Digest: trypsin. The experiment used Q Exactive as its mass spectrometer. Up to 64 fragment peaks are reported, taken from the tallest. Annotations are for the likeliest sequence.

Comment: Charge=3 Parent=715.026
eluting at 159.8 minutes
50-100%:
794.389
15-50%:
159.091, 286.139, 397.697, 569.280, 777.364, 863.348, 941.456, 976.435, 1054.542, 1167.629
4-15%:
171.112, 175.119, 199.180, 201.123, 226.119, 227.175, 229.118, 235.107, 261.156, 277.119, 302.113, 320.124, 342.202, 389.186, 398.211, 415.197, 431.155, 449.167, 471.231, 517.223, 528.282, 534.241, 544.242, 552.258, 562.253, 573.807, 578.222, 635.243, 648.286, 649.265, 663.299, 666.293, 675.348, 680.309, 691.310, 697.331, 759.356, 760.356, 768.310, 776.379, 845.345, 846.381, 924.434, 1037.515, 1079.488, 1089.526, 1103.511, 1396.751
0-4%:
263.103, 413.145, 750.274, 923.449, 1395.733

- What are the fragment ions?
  {"261.156": "y2 +NK", "398.211": "y3 +H", "569.280": "y5 +GN", "697.331": "y6 +Q", "794.389": "y7 +P", "397.697": "y7^2+", "941.456": "y8 +F", "471.231": "y8^2+", "1054.542": "y9 +L", "1167.629": "y10 +L", "1395.733": "y12 +DI", "171.112": "b2 +IG", "286.139": "b3 +D", "562.253": "b5 +FE", "863.348": "b7 +WD", "976.435": "b8 +I", "1089.526": "b9 +L", "552.258": "y5-NH3", "680.309": "y6-NH3", "777.364": "y7-NH3", "389.186": "y7-NH3^2+", "924.434": "y8-NH3", "1037.515": "y9-NH3", "415.197": "b4-H2O", "544.242": "b5-H2O", "845.345": "b7-H2O", "199.180": "internal IL-CO", "201.123": "internal DI-CO", "226.119": "internal PQ", "227.175": "internal IL", "229.118": "internal DI", "235.107": "internal DF-CO", "263.103": "internal DF", "277.119": "internal FE", "302.113": "internal WD", "320.124": "internal GDF", "342.202": "internal DIL", "413.145": "internal EWD-H2O", "431.155": "internal EWD", "449.167": "internal GDFE", "528.282": "internal WDIL", "534.241": "internal PQGNH", "578.222": "internal DFEW", "648.286": "internal PQGNHN", "159.091": "imm. W"}

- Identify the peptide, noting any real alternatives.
  #1 IGDFEWDILLFPQGNHNK (prob. 99%)

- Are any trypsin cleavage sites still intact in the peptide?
  There are none.

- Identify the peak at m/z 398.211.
  Peak at m/z 398.211, assigned y3: the last 3 residues (HNK), charge 1+.